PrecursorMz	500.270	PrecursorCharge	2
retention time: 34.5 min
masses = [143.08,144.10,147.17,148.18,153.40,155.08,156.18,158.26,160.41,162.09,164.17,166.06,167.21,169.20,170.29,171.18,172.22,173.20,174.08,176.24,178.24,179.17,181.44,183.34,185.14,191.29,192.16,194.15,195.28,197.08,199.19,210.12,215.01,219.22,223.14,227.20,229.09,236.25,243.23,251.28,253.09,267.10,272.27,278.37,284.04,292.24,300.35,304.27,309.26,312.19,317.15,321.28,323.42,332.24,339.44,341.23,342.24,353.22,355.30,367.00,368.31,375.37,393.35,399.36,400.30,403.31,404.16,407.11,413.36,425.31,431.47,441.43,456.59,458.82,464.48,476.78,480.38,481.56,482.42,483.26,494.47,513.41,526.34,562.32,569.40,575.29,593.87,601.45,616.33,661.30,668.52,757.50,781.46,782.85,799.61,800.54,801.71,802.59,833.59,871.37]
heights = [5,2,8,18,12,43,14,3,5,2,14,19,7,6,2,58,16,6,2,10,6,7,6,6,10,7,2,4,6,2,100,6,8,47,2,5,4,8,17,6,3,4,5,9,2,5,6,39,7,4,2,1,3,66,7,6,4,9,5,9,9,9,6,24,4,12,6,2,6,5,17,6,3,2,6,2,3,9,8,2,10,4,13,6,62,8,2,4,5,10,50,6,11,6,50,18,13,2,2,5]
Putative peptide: M[Oxidation]ALVGLGVSH [confident]
Mods: oxidation on M1
Formula: C43H74N12O13S
Monoisotopic mass: 998.5219 Da
Bond coverage: 7 of 9
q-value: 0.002
Precursor neutral mass: 998.525 Da
Residues whose order the peaks leave open: M1-A2, G5-L6
Explained peaks: {"b3": 332.24, "y6": 569.40, "y7": 668.52, "b2": 219.22, "a3": 304.27, "y4": 399.36, "b4": 431.47, "y2": 243.23, "y1": 156.18, "a4": 403.31, "y8": 781.46, "a2": 191.29, "b8": 757.50, "b4-H2O": 413.36, "y3": 342.24, "b6": 601.45, "y4 isotope": 400.30}

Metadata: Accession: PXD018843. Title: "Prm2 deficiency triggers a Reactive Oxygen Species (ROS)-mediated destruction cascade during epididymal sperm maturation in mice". Sample organism: Mus musculus. The study asks how loss of protamine 2 causes secondary sperm defects in mice. Epididymal sperm proteomes of Prm2-deficient, heterozygous and wild-type males were compared by label-free quantitative proteomics. The protease here was trypsin. Recorded with CID fragmentation (instrument: LTQ Orbitrap Elite). Fragment m/z values are accurate only to about 0.5.